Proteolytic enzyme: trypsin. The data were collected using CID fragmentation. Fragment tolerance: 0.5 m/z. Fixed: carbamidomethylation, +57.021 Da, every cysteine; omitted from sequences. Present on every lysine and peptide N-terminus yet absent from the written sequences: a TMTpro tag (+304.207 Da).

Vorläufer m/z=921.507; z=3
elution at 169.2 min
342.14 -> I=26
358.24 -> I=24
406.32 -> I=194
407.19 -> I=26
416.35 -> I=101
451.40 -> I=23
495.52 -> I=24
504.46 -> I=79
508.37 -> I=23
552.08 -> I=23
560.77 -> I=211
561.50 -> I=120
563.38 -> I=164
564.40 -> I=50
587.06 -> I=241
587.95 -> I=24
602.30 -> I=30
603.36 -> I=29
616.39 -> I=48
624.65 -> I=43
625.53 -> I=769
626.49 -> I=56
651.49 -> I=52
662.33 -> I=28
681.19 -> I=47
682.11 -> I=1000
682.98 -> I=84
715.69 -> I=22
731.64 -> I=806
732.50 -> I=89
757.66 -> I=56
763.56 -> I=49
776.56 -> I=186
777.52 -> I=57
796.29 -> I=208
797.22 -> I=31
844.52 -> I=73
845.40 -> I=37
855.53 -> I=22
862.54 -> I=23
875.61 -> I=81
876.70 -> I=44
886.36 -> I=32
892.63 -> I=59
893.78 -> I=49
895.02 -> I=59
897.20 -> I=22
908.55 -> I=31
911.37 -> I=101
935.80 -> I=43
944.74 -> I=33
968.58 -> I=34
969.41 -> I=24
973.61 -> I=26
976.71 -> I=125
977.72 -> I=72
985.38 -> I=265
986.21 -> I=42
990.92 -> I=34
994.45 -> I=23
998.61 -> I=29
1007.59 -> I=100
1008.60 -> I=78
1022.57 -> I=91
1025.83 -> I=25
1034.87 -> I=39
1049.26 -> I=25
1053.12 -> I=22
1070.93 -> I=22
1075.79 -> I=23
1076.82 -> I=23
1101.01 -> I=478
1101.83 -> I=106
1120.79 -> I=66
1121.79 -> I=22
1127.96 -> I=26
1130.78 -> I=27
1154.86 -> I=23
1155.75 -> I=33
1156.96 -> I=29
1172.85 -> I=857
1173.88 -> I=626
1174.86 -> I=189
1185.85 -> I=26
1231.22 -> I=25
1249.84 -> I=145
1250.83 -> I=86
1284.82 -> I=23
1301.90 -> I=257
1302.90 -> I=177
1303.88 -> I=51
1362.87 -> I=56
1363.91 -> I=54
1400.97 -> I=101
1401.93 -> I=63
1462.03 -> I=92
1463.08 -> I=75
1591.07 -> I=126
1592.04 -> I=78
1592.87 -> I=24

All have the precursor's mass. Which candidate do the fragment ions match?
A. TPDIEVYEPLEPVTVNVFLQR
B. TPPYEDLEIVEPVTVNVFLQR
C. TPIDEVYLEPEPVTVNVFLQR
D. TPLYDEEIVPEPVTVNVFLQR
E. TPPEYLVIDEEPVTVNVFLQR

Result: B, TPPYEDLEIVEPVTVNVFLQR. b and y ions that find a matching peak: 16 for A, 24 for B, 17 for C, 16 for D and 18 for E.

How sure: secure
Explained peaks:
* 416.35 = y3
* 563.38 = y4
* 776.56 = y6
* 875.61 = y7
* 976.71 = y8
* 1075.79 = y9
* 1172.85 = y10
* 587.06 = y10^2
* 1301.90 = y11
* 651.49 = y11^2
* 1400.97 = y12
* 757.66 = y13^2
* 1130.78 = y19^2
* 406.32 = b1
* 763.56 = b4
* 892.63 = b5
* 1007.59 = b6
* 1120.79 = b7
* 1249.84 = b8
* 625.53 = b8^2
* 1362.87 = b9
* 682.11 = b9^2
* 1462.03 = b10
* 731.64 = b10^2
* 1591.07 = b11
* 796.29 = b11^2
* 944.74 = b14^2
* 1101.01 = b17^2
* 985.38 = b15-18^2
* 407.19 = b1 M+1
* 564.40 = y4 M+1
* 777.52 = y6 M+1
* 876.70 = y7 M+1
* 977.72 = y8 M+1
* 1008.60 = b6 M+1
* 1121.79 = b7 M+1
* 1173.88 = y10 M+1
* 1250.83 = b8 M+1
* 1302.90 = y11 M+1
* 1363.91 = b9 M+1
* 1401.93 = y12 M+1
* 1463.08 = b10 M+1
* 1592.04 = b11 M+1